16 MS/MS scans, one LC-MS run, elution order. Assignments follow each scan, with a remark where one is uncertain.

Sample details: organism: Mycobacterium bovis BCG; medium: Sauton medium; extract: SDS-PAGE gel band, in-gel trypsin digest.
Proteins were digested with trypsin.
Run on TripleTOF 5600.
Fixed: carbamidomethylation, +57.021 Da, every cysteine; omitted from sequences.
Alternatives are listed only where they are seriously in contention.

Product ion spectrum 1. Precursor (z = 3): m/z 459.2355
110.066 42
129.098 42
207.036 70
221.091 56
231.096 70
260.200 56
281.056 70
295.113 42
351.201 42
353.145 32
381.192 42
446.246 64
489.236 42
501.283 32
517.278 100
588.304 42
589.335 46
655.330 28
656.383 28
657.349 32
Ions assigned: no ion series assigned
Assignment: no reliable match
Precursor neutral mass: 1374.685 Da

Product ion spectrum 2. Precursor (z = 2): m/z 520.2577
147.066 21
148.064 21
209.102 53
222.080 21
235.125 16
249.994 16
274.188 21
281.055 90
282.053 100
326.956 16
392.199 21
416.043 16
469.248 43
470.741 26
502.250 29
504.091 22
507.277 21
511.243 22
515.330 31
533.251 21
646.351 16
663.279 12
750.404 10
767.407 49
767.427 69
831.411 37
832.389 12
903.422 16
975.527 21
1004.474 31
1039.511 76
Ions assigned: 533.251 y4 | 831.411 y7 | 209.102 b2 | 507.277 b5 | 1039.511 precursor
Assignment: AHGQLPNM[+15.9949]R
Chance of being right: 35%
Alternative assignments: something unlisted 65%
Precursor neutral mass: 1038.501 Da

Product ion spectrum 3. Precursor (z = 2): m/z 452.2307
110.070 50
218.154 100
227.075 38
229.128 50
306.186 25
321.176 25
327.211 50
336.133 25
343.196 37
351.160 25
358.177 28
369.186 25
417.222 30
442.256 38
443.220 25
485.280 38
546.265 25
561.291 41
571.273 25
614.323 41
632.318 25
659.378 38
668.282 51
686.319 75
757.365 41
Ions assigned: no ion series assigned
Assignment: unidentified
Precursor neutral mass: 902.447 Da

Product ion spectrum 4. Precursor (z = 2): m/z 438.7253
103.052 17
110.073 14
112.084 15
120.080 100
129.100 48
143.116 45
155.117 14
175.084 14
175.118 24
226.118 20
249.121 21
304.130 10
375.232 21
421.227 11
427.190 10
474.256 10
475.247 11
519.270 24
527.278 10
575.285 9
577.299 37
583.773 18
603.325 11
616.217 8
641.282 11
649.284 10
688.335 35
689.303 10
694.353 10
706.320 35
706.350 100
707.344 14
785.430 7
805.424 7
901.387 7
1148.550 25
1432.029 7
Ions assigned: 175.118 y1 | 375.232 y3 | 577.299 y5 | 706.350 y6 | 688.335 y6-H2O | 689.303 y6-NH3 | 143.116 a2
Assignment: AVESDSLR
Chance of being right: 65%
Alternative assignments: something unlisted 35%
Precursor neutral mass: 875.436 Da

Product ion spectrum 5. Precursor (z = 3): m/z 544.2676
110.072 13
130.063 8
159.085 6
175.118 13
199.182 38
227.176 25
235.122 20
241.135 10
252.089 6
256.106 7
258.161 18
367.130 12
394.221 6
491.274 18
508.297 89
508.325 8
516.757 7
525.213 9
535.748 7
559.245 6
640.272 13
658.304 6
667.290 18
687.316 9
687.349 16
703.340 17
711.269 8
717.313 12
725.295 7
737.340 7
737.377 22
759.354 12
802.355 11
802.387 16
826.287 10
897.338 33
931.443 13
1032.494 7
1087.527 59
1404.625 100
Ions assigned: no ion series assigned
Assignment: unassigned
Precursor neutral mass: 1629.781 Da

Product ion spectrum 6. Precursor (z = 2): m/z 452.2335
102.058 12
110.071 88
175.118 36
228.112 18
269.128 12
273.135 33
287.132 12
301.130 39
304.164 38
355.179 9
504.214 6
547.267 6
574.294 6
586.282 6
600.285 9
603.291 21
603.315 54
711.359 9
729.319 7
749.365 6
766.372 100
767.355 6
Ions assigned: no ion series assigned
Assignment: unidentified
Precursor neutral mass: 902.452 Da

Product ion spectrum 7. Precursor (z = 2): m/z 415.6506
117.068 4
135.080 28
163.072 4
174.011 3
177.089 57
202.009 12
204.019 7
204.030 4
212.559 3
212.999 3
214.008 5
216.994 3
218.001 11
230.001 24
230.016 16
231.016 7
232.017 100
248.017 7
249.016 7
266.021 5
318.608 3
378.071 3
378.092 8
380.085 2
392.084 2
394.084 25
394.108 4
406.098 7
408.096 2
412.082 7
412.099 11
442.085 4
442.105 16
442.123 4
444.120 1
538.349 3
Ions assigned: no ion series assigned
Assignment: no confident match
Precursor neutral mass: 829.287 Da

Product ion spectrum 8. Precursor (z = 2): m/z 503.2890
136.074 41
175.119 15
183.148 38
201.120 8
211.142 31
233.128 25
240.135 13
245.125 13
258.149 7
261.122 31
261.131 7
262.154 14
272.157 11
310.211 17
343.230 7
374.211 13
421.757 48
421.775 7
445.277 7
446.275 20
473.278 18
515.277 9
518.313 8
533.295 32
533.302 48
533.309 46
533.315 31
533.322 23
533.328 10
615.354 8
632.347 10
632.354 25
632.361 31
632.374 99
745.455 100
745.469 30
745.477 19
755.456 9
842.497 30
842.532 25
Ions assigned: 175.119 y1 | 262.154 y2 | 446.275 y4 | 533.302 y5 | 632.374 y6 | 745.455 y7 | 842.497 y8 | 421.757 y8 2+ | 261.122 b2 | 374.211 b3 | 473.278 b4 | 245.125 y2-NH3 | 258.149 y5-H2O 2+ | 615.354 y6-NH3 | 233.128 a2 | 445.277 a4 | 183.148 int PL-CO | 211.142 int PL | 272.157 int SAI | 310.211 int PLV | 136.074 Y immonium
Assignment: YPLVSAISR
Chance of being right: 90%
Chemical formula: C46H76N12O13 | Precursor neutral mass: 1004.563 Da | Stretches of unproven order: A6-I7

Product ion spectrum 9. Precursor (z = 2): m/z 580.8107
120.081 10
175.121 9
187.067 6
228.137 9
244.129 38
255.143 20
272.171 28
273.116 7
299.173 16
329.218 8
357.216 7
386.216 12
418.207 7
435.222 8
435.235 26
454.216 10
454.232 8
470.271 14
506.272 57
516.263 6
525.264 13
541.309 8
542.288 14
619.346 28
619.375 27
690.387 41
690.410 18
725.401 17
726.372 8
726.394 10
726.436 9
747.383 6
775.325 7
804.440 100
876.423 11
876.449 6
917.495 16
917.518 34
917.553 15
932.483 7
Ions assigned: no ion series assigned
Assignment: no confident match
Precursor neutral mass: 1159.607 Da

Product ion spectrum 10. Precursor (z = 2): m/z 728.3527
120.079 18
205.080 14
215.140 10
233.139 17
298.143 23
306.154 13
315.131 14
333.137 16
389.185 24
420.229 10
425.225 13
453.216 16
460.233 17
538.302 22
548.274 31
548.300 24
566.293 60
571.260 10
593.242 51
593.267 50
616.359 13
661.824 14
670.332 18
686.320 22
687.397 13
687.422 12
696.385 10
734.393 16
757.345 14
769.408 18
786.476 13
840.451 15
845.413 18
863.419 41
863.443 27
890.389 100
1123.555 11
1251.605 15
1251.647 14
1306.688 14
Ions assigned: no ion series assigned
Assignment: unknown
Precursor neutral mass: 1454.691 Da

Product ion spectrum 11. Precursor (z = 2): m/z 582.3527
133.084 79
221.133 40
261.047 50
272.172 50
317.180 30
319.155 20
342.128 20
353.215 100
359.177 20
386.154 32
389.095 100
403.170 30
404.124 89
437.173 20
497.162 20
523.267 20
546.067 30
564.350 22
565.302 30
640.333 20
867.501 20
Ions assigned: 272.172 y2 | 353.215 b4
Assignment: VVPGRAAQLPR
Chance of being right: 40%
Alternative assignments: something unlisted 60%
Precursor neutral mass: 1162.691 Da

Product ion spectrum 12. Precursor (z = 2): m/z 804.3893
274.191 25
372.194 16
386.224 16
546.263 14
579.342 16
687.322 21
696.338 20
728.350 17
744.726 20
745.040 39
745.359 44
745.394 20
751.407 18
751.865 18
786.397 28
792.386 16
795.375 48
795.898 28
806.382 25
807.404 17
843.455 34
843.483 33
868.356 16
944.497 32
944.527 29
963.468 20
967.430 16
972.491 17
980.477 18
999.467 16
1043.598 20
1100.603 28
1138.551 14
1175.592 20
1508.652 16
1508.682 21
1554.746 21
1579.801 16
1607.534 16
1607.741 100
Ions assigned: no ion series assigned
Assignment: unidentified
Precursor neutral mass: 1606.764 Da

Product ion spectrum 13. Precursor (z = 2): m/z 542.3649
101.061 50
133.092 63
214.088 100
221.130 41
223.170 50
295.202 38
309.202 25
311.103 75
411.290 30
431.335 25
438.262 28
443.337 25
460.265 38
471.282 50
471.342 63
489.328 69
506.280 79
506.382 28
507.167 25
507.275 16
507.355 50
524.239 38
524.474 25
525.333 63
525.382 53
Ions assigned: no ion series assigned
Assignment: no reliable match
Precursor neutral mass: 1082.715 Da

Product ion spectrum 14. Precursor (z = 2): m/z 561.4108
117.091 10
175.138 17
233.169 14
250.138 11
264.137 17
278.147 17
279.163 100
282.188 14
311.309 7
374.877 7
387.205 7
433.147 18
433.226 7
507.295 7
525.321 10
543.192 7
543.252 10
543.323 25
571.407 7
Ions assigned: no ion series assigned
Assignment: unassigned
Precursor neutral mass: 1120.807 Da

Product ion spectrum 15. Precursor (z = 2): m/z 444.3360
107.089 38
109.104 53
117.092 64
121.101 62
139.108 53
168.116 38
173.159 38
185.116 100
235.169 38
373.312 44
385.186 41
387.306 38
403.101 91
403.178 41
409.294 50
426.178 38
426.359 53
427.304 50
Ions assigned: no ion series assigned
Assignment: no peptide assigned
Precursor neutral mass: 886.657 Da

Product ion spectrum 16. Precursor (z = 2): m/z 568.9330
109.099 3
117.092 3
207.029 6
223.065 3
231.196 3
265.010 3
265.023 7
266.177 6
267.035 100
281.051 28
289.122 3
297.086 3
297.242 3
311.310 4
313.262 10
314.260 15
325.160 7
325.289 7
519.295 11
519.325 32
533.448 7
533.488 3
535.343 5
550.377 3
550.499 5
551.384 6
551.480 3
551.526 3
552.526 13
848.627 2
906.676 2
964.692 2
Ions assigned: no ion series assigned
Assignment: none found
Precursor neutral mass: 1135.851 Da